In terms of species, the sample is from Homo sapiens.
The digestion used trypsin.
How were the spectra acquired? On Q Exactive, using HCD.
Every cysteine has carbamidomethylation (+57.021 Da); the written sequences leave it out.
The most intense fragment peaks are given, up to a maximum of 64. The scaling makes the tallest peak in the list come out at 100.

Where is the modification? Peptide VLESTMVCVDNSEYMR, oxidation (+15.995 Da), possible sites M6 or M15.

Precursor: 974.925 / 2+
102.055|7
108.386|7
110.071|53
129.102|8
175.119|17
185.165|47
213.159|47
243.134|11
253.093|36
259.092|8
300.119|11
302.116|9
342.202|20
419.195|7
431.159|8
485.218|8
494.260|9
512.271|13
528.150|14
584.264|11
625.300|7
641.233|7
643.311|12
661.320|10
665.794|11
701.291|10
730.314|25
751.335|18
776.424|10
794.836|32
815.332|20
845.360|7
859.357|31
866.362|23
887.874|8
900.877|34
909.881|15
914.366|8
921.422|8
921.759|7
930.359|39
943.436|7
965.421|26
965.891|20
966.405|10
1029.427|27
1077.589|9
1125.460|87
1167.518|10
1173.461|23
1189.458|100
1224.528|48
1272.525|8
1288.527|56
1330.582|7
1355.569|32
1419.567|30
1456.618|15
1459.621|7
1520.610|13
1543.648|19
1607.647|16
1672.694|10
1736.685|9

y7 at 930.359, y9 at 1189.458 and y10 at 1288.527: consistent with M15, not with M6. The modified residue is M15: VLESTMVCVDNSEYM(+15.99)R.

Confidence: 99%
Ion assignments: imm E 102.055; y1 175.119; a2 185.165; b2 213.159; b3 342.202; STMV internal 419.195; y3 485.218; b5-H2O 512.271; b6-H2O 643.311; b6 661.320; y5 701.291; y6-CH4SO 751.335; y6 815.332; y7-CH4SO 866.362; y7 930.359; p-NH3 2+ 966.405; y8 1029.427; y9-CH4SO 1125.460; y9 1189.458; y10-CH4SO 1224.528; y10 1288.527; y11-CH4SO 1355.569; y11 1419.567; y12-CH4SO 1456.618; y12 1520.610; y13-CH4SO 1543.648; y13 1607.647; y14-CH4SO 1672.694; y14 1736.685